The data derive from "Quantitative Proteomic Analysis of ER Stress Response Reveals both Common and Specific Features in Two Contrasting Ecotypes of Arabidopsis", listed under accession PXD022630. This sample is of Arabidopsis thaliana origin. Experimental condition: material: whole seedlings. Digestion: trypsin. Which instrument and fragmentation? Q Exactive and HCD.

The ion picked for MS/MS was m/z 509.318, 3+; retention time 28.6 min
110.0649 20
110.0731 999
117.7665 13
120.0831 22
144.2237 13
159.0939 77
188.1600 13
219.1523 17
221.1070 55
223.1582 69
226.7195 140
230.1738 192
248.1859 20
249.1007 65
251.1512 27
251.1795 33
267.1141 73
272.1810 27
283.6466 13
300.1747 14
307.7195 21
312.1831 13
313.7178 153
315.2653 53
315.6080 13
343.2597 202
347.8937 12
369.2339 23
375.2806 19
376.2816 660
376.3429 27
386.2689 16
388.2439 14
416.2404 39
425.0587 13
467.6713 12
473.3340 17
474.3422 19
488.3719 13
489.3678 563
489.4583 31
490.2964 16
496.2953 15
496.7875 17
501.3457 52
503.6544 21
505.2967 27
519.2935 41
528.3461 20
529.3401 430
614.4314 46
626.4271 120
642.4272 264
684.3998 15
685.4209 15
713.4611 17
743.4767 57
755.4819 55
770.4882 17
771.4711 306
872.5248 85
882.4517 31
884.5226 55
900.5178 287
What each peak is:
- y_1 +K[+229.1629], 376.2816
- y_2 +I, 489.3678
- y_3 +H, 626.4271
- y_3(2+), 313.7178
- y_5 +EE, 884.5226
- b_1 +[+229.1629]-L, 343.2597
- b_2 +W, 529.3401
- b_3 +I, 642.4272
- b_4 +E, 771.4711
- b_5 +E, 900.5178
- b_6(2+) +H, 519.2935
- y_4-H2O(2+), 369.2339
- y_6-H2O(2+), 490.2964
- a_1, 315.2653
- a_2, 501.3457
- a_3, 614.4314
- a_4, 743.4767
- a_5, 872.5248
- int. HI-CO, 223.1582
- int. EH-H2O, 249.1007
- int. HI, 251.1512
- int. EH, 267.1141
- int. WI-CO, 272.1810
- int. WI, 300.1747
- imm. H, 110.0731
- imm. W, 159.0939
- tag ion, 230.1738
Hits:
1) [+229.1629]-LWIEEHIK[+229.1629] (0.99)
Share of listed intensity explained: 85%
Bonds covered: 7 of 7
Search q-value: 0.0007
Observed mass: 1524.932 Da